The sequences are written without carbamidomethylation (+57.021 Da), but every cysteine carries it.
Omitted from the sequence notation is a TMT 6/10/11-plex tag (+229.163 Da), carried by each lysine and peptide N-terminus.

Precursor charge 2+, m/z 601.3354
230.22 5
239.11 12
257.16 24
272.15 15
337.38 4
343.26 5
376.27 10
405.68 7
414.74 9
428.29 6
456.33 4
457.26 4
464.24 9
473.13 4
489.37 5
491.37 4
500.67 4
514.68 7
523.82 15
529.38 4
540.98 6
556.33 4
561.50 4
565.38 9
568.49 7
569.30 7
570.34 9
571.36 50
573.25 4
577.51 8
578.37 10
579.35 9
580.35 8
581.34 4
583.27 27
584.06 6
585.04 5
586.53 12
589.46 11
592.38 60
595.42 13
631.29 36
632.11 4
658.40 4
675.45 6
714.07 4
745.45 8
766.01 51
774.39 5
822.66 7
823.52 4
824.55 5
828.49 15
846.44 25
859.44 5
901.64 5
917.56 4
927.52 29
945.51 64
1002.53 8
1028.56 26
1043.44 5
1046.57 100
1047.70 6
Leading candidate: LLDSSTVTH
Certainty: 0.99
PTMs: only the fixed ones
Calculated mass: 1200.6553 Da
Mass error: +0.8 ppm
Backbone bonds with an ion: 8 of 8
Protein match: Proteasome subunit alpha type-6 (PSMA6, P60900)
Organism: Homo sapiens
Termini: one end was not made by the enzyme
Order not shown by the fragments: none
Ions assigned: 1046.57 -> b8; 945.51 -> b7; 592.38 -> p-H2O^2; 571.36 -> b3; 631.29 -> y6; 927.52 -> b7-H2O; 1028.56 -> b8-H2O; 846.44 -> b6; 257.16 -> y2; 828.49 -> b6-H2O; 239.11 -> y2-H2O; 745.45 -> b5; 1047.70 -> b8 M+1; 428.29 -> a2; 859.44 -> y8; 343.26 -> b1; 658.40 -> b4; 456.33 -> b2; 917.56 -> a7; 632.11 -> y6 M+1

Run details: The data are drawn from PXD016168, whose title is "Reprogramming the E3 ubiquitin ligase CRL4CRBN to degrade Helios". Sample: Homo sapiens. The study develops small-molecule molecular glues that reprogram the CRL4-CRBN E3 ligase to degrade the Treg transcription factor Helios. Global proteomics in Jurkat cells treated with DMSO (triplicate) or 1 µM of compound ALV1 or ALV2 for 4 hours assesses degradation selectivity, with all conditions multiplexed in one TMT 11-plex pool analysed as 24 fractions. The sample: run type: fraction series; strain: Jurkat; material: cells; health: T-cell acute lymphoblastic leukemia cell line; time: 4 hours; tmt channels: vehicle (DMSO) x3, ALV1 1 µM, ALV2 1 µM; fraction: 6. The protease here was trypsin. Fragmentation by CID; spectra measured on Orbitrap Fusion Lumos. Expect fragment mass errors of up to 0.5 m/z.